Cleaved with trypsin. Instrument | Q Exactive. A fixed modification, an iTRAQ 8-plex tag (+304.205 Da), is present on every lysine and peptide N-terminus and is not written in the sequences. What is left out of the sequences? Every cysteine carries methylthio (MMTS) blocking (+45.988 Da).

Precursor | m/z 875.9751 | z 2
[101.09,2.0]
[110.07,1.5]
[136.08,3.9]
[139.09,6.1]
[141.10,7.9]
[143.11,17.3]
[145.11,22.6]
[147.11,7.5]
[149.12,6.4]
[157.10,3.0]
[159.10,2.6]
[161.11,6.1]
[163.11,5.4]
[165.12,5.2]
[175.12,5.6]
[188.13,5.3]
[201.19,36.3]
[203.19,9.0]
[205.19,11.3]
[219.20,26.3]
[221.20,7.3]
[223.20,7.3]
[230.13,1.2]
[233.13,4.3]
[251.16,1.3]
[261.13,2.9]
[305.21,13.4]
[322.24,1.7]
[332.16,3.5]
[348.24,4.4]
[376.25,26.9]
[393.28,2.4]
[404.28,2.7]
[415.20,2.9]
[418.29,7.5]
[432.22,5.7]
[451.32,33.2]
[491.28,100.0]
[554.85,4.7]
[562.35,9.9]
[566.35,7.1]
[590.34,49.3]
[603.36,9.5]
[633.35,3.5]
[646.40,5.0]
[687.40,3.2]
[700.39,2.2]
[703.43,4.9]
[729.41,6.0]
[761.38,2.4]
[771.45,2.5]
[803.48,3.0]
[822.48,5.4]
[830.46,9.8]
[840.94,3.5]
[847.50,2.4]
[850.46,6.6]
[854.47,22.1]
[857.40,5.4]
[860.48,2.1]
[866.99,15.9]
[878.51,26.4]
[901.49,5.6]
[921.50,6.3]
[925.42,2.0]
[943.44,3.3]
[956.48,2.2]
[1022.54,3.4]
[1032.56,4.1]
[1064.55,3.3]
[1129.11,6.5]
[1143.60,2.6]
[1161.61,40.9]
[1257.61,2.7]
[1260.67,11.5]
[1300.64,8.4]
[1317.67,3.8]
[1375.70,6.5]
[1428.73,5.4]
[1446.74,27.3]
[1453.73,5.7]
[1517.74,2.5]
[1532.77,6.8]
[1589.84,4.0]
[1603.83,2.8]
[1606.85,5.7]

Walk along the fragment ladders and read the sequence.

The precursor ion (m/z 875.9751, charge 2+) has a neutral mass of 1749.936 Da.

We read the y series from the C-terminus, starting from water plus a proton (19.018):
y1 451.32: +432.30 = K(+304.21)
y2 566.35: +115.03 = D
y3 729.41: +163.06 = Y
y4 830.46: +101.05 = T
y5 901.49: +71.03 = A
y6 1064.55: +163.06 = Y
y7 1161.61: +97.06 = P
y8 1260.67: +99.06 = V
y9 1375.70: +115.03 = D
Whole peptide (MH+) minus the last y ion: 375.24 = A with the terminal +304.21

The b ions, taken from the N-terminus, build up from a proton (1.007):
b1 376.25: +375.24 = A with the terminal +304.21
b2 491.28: +115.03 = D
b3 590.34: +99.06 = V
b4 687.40: +97.06 = P
b5 850.46: +163.06 = Y
b6 921.50: +71.04 = A
b7 1022.54: +101.04 = T
b9 1300.64: +278.10 = possibly D + Y, or F + M (order not shown)
From the last b ion to the whole peptide (MH+ - H2O): 432.29 = K(+304.21)

The match is the peptide ADVPYATYDK. Its calculated mass is 1749.940 Da.

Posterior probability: 0.99
Peak annotations: b2 = 491.28, b3 = 590.34, y7 = 1161.61, y1 = 451.32, b1 = 376.25, whole tag = 305.21, y8 = 1260.67, a3 = 562.35, y4 = 830.46, b9 = 1300.64, y2 = 566.35, b5 = 850.46, y9 = 1375.70, b6 = 921.50, y3 = 729.41, y5 = 901.49, imm(Y) = 136.08, PYA internal = 332.16, b7 = 1022.54, y6 = 1064.55, b4 = 687.40, y7-18 = 1143.60